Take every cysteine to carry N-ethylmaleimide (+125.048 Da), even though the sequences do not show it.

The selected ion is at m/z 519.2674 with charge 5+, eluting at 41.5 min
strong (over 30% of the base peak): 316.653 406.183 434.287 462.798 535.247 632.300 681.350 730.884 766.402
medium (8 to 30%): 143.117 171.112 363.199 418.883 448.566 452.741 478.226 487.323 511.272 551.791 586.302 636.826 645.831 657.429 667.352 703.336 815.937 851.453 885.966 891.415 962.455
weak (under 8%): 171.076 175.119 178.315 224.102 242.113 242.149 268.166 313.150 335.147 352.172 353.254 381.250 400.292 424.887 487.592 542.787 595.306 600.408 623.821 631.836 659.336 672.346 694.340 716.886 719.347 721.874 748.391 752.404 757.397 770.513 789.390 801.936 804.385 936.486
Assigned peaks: 175.12 = y1 +R | 363.20 = y3 +TS | 478.23 = y4 +D | 535.25 = y5 +G | 632.30 = y6 +P | 316.65 = y6(2+) | 703.34 = y7 +A | 352.17 = y7(2+) | 804.39 = y8 +T | 891.42 = y9 +S | 962.46 = y10 +A | 694.34 = b5 | 452.74 = b7(2+) +PI | 551.79 = b9(2+) +PT | 595.31 = b10(2+) +S | 645.83 = b11(2+) +T | 681.35 = b12(2+) +A | 730.88 = b13(2+) +V | 487.59 = b13(3+) | 766.40 = b14(2+) +A | 511.27 = b14(3+) | 815.94 = b15(2+) +V | 851.45 = b16(2+) +A | 406.18 = b3-NH3 | 542.79 = b9-H2O(2+) | 586.30 = b10-H2O(2+) | 636.83 = b11-H2O(2+) | 672.35 = b12-H2O(2+) | 721.87 = b13-H2O(2+) | 757.40 = b14-H2O(2+) | 885.97 = b17-H2O(2+) | 936.49 = b18-H2O(2+) | 143.12 = internal-AV-CO | 171.11 = internal-AV | 242.15 = internal-AVA
Interpretation: RHERDPIPTSTAVAVASTAPGDTSR
Chance of being right: 0.99
Other contenders: none found
PTMs: none; Theoretical neutral mass: 2591.3052 Da; Precursor neutral mass: 2591.301 Da

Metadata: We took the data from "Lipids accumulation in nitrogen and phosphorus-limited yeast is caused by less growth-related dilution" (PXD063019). The study's record names Yarrowia lipolytica and Rhodotorula toruloides. The sample: strain: IFO0880; material: cells; method: label-free data-dependent acquisition, Orbitrap Fusion Lumos. Cleavage enzyme: trypsin. Fragmented using HCD.